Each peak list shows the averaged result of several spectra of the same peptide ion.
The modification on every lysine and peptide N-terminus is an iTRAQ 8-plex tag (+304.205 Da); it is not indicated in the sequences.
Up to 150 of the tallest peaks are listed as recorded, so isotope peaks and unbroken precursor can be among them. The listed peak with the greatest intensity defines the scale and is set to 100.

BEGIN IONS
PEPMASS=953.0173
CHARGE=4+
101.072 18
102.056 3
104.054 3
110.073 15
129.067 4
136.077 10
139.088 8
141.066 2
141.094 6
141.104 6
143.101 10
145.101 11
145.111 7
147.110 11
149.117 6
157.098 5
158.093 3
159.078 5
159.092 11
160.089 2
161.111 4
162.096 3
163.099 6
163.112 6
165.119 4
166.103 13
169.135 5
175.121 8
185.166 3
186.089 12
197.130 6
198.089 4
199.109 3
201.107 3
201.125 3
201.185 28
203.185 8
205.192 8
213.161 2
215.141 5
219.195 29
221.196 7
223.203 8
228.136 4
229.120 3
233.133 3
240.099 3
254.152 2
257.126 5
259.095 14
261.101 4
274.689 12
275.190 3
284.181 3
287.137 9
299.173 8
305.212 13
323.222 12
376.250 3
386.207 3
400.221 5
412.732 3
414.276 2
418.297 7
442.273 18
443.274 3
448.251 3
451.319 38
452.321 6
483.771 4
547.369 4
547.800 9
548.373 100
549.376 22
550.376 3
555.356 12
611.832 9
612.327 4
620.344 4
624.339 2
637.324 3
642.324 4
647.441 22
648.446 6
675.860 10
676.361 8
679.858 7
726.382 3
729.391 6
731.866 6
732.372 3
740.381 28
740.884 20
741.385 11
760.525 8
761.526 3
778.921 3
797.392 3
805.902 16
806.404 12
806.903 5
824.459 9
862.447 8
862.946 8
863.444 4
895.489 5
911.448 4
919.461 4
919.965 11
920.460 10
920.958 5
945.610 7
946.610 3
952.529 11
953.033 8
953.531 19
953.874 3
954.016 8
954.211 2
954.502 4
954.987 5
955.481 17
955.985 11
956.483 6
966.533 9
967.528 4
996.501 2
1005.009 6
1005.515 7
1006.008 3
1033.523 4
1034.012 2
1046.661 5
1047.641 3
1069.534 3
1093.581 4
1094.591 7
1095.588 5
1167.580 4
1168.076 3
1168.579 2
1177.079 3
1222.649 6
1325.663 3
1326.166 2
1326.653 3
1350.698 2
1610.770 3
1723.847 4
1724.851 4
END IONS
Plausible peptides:
1) HIGPDAAQQQEMLN(deam)AVGAQSLNALTGQIVPK	high
Modified residues: deamidation on N14 | Chemical formula: C151[13C]14H274N46[15N]2O52S | Explained intensity: 66% | Bonds covered: 22 of 30 | From protein: Glycine dehydrogenase (decarboxylating) (gcvP, P33195) | Position in protein: 18-48 | Residues the ladder does not order: G3-D5, A18-A23, G26-Q27
Annotated peaks:
mz,ion
548.373,y2+
451.319,y1+
740.381,b11++
647.441,y3+
549.376,y2+ isotope
740.884,b11++ isotope
101.072,Imm-Q
442.273,b1+
955.481,b15++
805.902,b12++
110.073,Imm-H
305.212,whole tag
806.404,b12++ isotope
186.089,int. NA
274.689,y2++
555.356,b2+
741.385,b11++ 2nd isotope
955.985,b15++ isotope
919.965,b14++
920.460,b14++ isotope
675.860,b10++
287.137,int. AQS
611.832,b9++
824.459,b5+
547.800,b8++
966.533,b7+
676.361,b10++ isotope
760.525,y4+
862.946,b13++ isotope
953.033,precursor++++
299.173,int. LNA
862.447,b13++
945.610,y6+
1005.515,b16++ isotope
1094.591,b8+
1222.649,b9+
731.866,b11-NH3++
1005.009,b16++
956.483,b15++ 2nd isotope
452.321,y1+ isotope
648.446,y3+ isotope
197.130,int. VP
895.489,b6+
257.126,int. QQ
806.903,b12++ 2nd isotope
1046.661,y7+
920.958,b14++ 2nd isotope
169.135,int. VP-CO
157.098,int. VG
159.078,int. TG
1095.588,b8+ isotope
400.221,int. AQSL
215.141,int. LT
1167.580,b20-H2O++
863.444,b13++ 2nd isotope
228.136,int. LN
129.067,int. GA
612.327,b9++ isotope
483.771,b7++
911.448,b14-NH3++
967.528,b7+ isotope
1033.523,b17++
1325.663,b23++
158.093,int. NA-CO
275.190,y2++ isotope
550.376,y2+ 2nd isotope
104.054,Imm-M
448.251,b6++
946.610,y6+ isotope
1326.653,b23++ 2nd isotope
201.125,int. SL
1006.008,b16++ 2nd isotope
732.372,b11-NH3++ isotope
761.526,y4+ isotope
412.732,b5++
1168.076,b20-H2O++ isotope
185.166,int. IV-CO
102.056,Imm-E
386.207,int. SLNA
443.274,b1+ isotope
229.120,int. LN(deam)
797.392,b12-NH3++
1034.012,b17++ isotope
141.066,int. TG-H2O
1168.579,b20-H2O++ 2nd isotope
414.276,a1+
213.161,int. IV
1326.166,b23++ isotope
996.501,b16-NH3++
1350.698,b10+

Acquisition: The sample was sourced from Escherichia coli. The peptide ions were fragmented by HCD.